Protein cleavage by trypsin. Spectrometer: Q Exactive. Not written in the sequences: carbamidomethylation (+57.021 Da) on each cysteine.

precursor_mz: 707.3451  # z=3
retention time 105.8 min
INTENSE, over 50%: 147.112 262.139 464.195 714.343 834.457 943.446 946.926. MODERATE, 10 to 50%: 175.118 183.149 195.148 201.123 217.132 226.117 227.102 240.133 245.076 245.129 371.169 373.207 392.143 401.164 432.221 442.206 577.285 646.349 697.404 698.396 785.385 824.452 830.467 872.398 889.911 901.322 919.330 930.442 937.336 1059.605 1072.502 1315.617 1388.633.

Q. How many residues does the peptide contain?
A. A total of 19 residues.

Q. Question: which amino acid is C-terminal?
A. Residue: lysine (K).

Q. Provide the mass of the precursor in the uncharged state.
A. From (m/z − 1.00728) × 3 we get 2119.013 Da.

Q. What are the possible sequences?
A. {"VKDEFSVDKEASAHISDDK": 0.99}

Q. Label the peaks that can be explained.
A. 147.112 = y1, 201.123 = internal IS, 245.076 = internal DE, 262.139 = y2, 392.143 = internal DEF, 464.195 = y4, 577.285 = y5, 714.343 = y6, 785.385 = y7, 872.398 = y8, 943.446 = y9, 946.926 = y17++, 1072.502 = y10, 1315.617 = y12

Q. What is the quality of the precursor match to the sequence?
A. The error is +3.1 ppm, given a calculated m/z of 707.3429.

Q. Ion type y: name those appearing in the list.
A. y1, y2, y4, y5, y6, y7, y8, y9, y10, y12 and y17.

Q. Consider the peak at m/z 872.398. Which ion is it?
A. The peak at m/z 872.398 is the ion y8, which here means the last 8 residues (SAHISDDK), charge 1+.

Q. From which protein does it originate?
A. Microtubule-associated protein (EGK_04746, G7N8T0, Macaca mulatta), residues 925 to 943; the same sequence is also encoded elsewhere (other genes: 1).